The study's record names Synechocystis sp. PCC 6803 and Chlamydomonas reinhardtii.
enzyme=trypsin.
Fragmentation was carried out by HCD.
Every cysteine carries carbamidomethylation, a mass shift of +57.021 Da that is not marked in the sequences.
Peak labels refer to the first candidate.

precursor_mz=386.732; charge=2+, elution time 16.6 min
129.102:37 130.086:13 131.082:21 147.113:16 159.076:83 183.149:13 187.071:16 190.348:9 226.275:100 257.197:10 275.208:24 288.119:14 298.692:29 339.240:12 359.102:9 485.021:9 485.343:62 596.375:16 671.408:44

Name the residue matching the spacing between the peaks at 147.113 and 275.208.
The spacing of 128.095 matches lysine (K), whose residue mass is 128.095.

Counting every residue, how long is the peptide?
Residues: 7.

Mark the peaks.
147.113 y1
275.208 y2
485.343 y4
671.408 y6
159.076 b2
288.119 b3
129.102 y1-H2O
130.086 y1-NH3
257.197 y2-H2O
596.375 y5-H2O
298.692 y5-H2O++
131.082 a2
187.071 internal-GE
339.240 internal-PIK

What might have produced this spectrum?
  TGEPIKK [98%]

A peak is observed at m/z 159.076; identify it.
The peak at m/z 159.076 is b2: the first 2 residues (TG), charge 1+.

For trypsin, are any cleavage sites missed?
1, after K6.